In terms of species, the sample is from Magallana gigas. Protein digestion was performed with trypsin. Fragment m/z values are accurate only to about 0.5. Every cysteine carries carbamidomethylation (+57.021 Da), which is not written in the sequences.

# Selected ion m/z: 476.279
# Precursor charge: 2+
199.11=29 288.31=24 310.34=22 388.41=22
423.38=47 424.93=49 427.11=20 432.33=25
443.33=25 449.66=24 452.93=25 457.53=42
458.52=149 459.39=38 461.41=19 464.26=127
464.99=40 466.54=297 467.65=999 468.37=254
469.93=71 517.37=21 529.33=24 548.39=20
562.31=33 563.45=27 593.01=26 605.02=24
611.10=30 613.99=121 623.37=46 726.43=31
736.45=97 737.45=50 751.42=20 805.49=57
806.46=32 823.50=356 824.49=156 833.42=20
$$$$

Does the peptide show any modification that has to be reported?
No modifications to list.

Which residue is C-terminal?
That is lysine (K).

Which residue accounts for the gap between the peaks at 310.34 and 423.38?
Spacing 113.04 -> leucine or isoleucine (L/I), residue mass 113.08.

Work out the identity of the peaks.
| m/z | ion |
|---|---|
| 310.34 | y2 +YK |
| 423.38 | y3 +L |
| 623.37 | y5 +AE |
| 736.45 | y6 +I |
| 823.50 | y7 +S |
| 529.33 | b5 |
| 199.11 | b2-NH3 |
| 467.65 | precursor-H2O++ |
| 737.45 | y6 iso1 |
| 824.49 | y7 iso1 |

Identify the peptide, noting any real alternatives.
KSIAELYK
Reliability: 99%

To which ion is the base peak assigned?
m/z 467.65 is identified as precursor-H2O++, representing the whole peptide after loss of water.

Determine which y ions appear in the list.
y2, y3, y5, y6 and y7.

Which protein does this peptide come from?
CD82 antigen (CGI_10023830, K1QKW7), residues 135 to 142 (shared; other genes: 1).